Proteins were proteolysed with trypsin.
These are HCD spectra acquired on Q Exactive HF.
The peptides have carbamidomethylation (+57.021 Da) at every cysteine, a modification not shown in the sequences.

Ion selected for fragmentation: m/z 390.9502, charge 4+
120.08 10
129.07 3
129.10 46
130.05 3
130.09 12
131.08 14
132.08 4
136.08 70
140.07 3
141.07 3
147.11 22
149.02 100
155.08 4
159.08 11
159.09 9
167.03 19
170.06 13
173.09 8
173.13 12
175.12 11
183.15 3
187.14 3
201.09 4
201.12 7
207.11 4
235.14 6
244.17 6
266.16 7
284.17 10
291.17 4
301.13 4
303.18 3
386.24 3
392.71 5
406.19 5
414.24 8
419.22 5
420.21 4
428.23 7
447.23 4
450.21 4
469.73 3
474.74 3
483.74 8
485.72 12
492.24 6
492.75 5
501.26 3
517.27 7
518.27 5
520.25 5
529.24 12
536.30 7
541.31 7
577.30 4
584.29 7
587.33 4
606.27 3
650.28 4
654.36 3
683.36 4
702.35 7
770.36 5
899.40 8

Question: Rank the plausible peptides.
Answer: KVGEYEATVHYHK (prob. 0.99)

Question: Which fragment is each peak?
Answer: [(147.11, "y1"), (284.17, "y2"), (447.23, "y3"), (584.29, "y4"), (683.36, "y5"), (392.71, "y6++"), (428.23, "y7++"), (492.75, "y8++"), (414.24, "b4"), (577.30, "b5"), (129.10, "y1-H2O"), (130.09, "y1-NH3"), (266.16, "y2-H2O"), (419.22, "y7-H2O++"), (483.74, "y8-H2O++"), (386.24, "a4"), (136.08, "immonium Y")]

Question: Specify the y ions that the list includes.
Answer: y1, y2, y3, y4, y5, y6, y7 and y8.

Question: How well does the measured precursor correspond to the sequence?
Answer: Against the calculated m/z of 390.9506, the error is -1.0 ppm.

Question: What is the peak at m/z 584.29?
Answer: m/z 584.29: y4, the last 4 residues (HYHK), charge 1+.

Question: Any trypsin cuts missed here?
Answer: 1 left uncut: after K1.